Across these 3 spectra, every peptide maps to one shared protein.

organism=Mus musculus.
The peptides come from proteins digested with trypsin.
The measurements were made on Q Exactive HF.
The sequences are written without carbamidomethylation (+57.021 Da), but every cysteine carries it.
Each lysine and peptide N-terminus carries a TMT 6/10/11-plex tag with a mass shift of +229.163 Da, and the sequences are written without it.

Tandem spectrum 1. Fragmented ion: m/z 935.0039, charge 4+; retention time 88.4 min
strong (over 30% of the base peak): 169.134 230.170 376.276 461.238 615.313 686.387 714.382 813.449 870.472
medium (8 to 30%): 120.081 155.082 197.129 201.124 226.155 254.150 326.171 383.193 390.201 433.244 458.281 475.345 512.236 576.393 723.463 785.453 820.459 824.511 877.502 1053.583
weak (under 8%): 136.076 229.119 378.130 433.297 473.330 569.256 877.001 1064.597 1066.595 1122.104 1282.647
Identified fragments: y1 at 376.28, y2 at 475.35, y3 at 576.39, y4 at 723.46, y5 at 824.51, y7 at 1053.58, y9 at 1282.65, y10^2 at 820.46, y11^2 at 877.00, y14^2 at 1064.60, y15^2 at 1122.10, b1 at 390.20, b2 at 461.24, b4 at 615.31, b5 at 714.38, b6 at 813.45, b7 at 870.47, b9 at 1066.60, a2 at 433.24, a5 at 686.39, a6 at 785.45, int(PG) at 155.08, int(PV-CO) at 169.13, int(PV) at 197.13, int(TV) at 201.12, int(VE) at 229.12, int(PGV) at 254.15, int(PVE) at 326.17, int(DFD) at 378.13, int(GPVE) at 383.19, int(PVEAD) at 512.24, imm F at 120.08, tag ion at 230.17, y11^2+i at 877.50
Putative peptide: CAPGVVGPVEADIDFDIIKNDNDTFTVK
Match confidence: confident

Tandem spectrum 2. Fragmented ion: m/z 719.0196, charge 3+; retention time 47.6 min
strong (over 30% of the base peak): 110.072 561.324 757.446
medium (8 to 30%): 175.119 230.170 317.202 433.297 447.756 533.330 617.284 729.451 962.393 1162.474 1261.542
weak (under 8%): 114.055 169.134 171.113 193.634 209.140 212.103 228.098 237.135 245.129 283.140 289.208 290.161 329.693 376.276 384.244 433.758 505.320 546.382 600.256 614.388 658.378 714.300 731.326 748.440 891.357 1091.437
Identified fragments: y1 at 175.12, y5 at 617.28, y6 at 731.33, y7 at 891.36, y8 at 962.39, y9 at 1091.44, y10 at 1162.47, y11 at 1261.54, b1 at 317.20, b3 at 561.32, b4 at 658.38, b5 at 757.45, b6^2 at 447.76, y5-NH3 at 600.26, y6-NH3 at 714.30, a1 at 289.21, a3 at 533.33, a5 at 729.45, int(VA) at 171.11, int(VH-CO) at 209.14, int(NP) at 212.10, int(VH) at 237.14, int(PF) at 245.13, int(PNA) at 283.14, imm H at 110.07, tag ion at 230.17
Putative peptide: SPFPVHVAEACNPNACR
Match confidence: confident

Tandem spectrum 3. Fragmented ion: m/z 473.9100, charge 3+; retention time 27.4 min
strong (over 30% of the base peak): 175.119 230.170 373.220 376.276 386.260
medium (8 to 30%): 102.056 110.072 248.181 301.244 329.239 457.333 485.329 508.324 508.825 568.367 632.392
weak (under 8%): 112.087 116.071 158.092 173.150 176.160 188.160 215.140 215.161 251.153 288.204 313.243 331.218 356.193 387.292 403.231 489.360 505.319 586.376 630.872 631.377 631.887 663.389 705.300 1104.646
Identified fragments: y1 at 175.12, y3 at 373.22, y6 at 705.30, b1 at 329.24, b2 at 386.26, b3 at 485.33, b4 at 586.38, y1-NH3 at 158.09, y3-NH3 at 356.19, b4-H2O at 568.37, a1 at 301.24, a3 at 457.33, imm E at 102.06, imm R-NH3 at 112.09, tag ion at 230.17
Putative peptide: VGVTEGCDPTR
Match confidence: confident

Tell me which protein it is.
Filamin-C (Flnc, Q8VHX6).